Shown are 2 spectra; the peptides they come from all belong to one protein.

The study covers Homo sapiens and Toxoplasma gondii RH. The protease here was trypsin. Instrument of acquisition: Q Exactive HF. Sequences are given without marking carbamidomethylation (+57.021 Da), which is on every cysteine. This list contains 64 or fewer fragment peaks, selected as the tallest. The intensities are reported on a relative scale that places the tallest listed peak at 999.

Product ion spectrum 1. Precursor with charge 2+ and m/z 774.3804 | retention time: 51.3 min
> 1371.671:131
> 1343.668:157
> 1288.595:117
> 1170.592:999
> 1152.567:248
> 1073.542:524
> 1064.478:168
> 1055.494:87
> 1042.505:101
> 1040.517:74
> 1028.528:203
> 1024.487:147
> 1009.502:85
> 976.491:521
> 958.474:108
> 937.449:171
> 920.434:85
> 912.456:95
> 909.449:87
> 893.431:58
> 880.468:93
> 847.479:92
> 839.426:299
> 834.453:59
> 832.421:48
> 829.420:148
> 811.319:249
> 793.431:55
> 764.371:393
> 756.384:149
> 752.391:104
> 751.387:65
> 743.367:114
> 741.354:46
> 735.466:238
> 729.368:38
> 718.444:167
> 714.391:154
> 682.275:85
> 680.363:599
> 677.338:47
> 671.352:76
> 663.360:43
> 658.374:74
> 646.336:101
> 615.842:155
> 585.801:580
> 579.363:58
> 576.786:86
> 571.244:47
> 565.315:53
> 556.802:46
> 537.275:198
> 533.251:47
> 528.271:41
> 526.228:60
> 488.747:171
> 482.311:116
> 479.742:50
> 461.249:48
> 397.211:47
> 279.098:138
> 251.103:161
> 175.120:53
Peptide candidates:
1. DYVPPHSNIQYSK | 99%
Interpreted peaks:
mz,ion
1170.592,y10
585.801,y10++
1073.542,y9
976.491,y8
839.426,y7
537.275,y9++
488.747,y8++
251.103,a2
279.098,b2
958.474,y8-H2O
752.391,y6
646.336,int PPHSNI
479.742,y8-H2O++
533.251,int PPHSN
397.211,y3
677.338,int PHSNIQ
528.271,y9-H2O++

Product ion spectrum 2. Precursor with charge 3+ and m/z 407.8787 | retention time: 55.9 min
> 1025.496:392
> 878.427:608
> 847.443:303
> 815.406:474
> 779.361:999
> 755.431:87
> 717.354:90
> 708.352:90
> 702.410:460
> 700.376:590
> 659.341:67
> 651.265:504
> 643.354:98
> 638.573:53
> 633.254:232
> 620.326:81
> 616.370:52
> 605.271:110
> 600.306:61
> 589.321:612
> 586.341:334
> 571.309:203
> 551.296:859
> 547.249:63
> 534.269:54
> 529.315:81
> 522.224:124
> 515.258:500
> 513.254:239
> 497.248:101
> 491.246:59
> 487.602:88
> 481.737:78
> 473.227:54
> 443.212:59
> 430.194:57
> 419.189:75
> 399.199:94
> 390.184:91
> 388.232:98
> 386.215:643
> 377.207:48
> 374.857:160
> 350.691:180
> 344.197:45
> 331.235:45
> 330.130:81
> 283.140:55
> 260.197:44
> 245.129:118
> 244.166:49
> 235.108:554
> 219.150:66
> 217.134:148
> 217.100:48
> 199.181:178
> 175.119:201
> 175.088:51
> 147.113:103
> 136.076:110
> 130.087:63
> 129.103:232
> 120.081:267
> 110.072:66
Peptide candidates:
1. VPFVKEDMEK | 99%
Interpreted peaks:
mz,ion
779.361,y6
878.427,y7
651.265,y5
1025.496,y8
120.081,imm F
513.254,y8++
633.254,y5-H2O
129.103,y1-H2O
374.857,y9+++
522.224,y4
147.113,y1
390.184,y6++
130.087,y1-NH3
344.197,b3

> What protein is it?
Mitochondrial-processing peptidase alpha subunit, putative (BN1205_046660, B9PUJ6, Toxoplasma gondii).

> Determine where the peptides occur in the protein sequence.
VPFVKEDMEK (74-83), DYVPPHSNIQYSK (123-135).

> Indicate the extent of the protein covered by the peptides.
Of the 563 residues in the protein, the peptides cover 23, or 4%.